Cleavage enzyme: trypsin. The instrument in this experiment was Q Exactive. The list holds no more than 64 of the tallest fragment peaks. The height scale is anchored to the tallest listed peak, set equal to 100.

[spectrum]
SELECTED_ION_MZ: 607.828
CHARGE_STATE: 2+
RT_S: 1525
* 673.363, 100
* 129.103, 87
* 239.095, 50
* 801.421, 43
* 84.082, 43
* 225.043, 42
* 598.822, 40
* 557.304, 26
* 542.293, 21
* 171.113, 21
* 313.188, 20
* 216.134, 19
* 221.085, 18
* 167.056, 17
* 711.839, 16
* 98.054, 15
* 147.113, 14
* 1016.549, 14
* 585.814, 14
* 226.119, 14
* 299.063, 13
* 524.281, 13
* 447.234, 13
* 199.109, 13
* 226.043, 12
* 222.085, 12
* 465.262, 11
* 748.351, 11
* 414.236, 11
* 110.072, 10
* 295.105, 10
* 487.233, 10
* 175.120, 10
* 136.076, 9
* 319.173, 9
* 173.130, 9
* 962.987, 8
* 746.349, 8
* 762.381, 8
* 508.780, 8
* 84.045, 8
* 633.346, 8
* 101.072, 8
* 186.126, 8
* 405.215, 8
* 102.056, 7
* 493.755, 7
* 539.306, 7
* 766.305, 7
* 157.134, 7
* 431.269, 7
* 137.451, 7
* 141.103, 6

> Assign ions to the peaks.
- 175.120: y1 +R
- 319.173: y3 +GS
- 673.363: y7
- 801.421: y8 +Q
- 465.262: y9^2 +K
- 1016.549: y10 +S
- 508.780: y10^2
- 557.304: y11^2 +P
- 199.109: b2 +TP
- 414.236: b4 +SK
- 542.293: b5 +Q
- 524.281: b5-18
- 171.113: a2
- 598.822: precursor-18^2
- 313.188: int(PSK)
- 84.045: immonium Q-17
- 84.082: immonium K-17
- 101.072: immonium Q

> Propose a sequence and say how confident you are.
TPSKQPGSIGSR - high, 99%

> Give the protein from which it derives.
TBC1 domain family member 9B (TBC1D9B, Q66K14, Homo sapiens), residues 397 to 408.